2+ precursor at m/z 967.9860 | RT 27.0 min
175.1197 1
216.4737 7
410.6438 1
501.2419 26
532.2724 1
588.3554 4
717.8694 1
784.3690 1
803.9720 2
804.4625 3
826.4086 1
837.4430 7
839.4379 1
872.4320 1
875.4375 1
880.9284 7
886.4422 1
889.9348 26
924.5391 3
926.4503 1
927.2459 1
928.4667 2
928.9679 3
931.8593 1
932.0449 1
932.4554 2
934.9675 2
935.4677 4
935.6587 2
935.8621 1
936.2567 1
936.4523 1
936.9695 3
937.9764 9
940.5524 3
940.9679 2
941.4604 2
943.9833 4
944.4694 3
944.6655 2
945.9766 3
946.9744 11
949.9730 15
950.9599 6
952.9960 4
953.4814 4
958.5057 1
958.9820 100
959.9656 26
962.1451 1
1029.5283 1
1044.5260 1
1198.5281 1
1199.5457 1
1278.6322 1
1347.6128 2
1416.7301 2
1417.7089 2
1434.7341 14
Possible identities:
#1 GRTADGSLQSASSEGSRLR, probability 90%
Modified residues: none; Elemental formula: C75H131N29O31; Share of listed intensity explained: 47%; Cleavages seen: 5 of 18; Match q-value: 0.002; From protein: Fragile X messenger ribonucleoprotein 1 (Fmr1, P35922); Species: Mus musculus; Neutral mass: 1933.957 Da
Assignments:
175.1197  y1
501.2419  b5
588.3554  y5
717.8694  y14++
872.4320  b18-NH3++
880.9284  b18++
886.4422  b9
958.9820  prec-H2O++
1044.5260  b11
1347.6128  b14
1416.7301  y14-H2O
1417.7089  y14-NH3
1434.7341  y14

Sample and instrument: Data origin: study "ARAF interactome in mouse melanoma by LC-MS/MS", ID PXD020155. The biological material was derived from Mus musculus. The sample: strain: NRAS-mutated mouse melanoma cells; material: cultured melanoma cells; medium: HAM F-12 with 10% fetal bovine serum; extract: anti-ARAF immunoprecipitation, on-bead tryptic digest. The digestion used trypsin. Instrument used: Q Exactive HF-X. Fragmentation used: HCD.